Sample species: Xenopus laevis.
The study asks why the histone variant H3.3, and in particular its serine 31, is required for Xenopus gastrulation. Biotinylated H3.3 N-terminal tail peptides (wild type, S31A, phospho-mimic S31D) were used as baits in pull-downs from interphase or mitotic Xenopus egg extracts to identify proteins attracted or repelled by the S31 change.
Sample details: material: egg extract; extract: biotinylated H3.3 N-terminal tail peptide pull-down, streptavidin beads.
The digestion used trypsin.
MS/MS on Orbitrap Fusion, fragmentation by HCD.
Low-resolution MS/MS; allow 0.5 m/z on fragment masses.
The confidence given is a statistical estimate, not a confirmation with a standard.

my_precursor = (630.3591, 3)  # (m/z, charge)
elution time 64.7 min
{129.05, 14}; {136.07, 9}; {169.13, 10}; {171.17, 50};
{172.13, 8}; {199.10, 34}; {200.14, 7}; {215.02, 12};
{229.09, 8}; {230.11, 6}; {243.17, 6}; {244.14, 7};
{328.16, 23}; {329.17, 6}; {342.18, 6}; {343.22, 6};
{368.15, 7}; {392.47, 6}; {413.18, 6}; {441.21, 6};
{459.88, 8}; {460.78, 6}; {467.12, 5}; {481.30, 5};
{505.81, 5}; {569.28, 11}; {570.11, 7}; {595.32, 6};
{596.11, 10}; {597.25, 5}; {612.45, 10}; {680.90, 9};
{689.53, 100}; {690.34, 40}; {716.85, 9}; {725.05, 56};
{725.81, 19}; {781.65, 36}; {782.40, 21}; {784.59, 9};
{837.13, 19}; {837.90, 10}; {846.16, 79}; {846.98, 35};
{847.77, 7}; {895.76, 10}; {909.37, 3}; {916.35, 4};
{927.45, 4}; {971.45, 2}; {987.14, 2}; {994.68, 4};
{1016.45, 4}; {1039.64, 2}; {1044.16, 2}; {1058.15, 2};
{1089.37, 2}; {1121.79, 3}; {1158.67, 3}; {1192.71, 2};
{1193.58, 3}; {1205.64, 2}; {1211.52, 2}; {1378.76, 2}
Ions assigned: 215.02 = y3²⁺ +RD[Dehydrated]R | 505.81 = y8²⁺ | 689.53 = y12²⁺ | 459.88 = y12³⁺ | 725.05 = y13²⁺ +A | 781.65 = y14²⁺ +I | 846.16 = y15²⁺ +E | 895.76 = y16²⁺ +V | 199.10 = b2 +VV | 328.16 = b3 +E | 441.21 = b4 +I | 837.13 = y15-H2O²⁺ | 171.17 = a2
Peptide: VVEIAPAAQLDLQLRD[Dehydrated]R (confidence 75%); else VVEIAPAAQLD[Dehydrated]LQLRDR (confidence 10%)
Positional isomers that this scan does not fully resolve.
Measured neutral mass: 1888.055 Da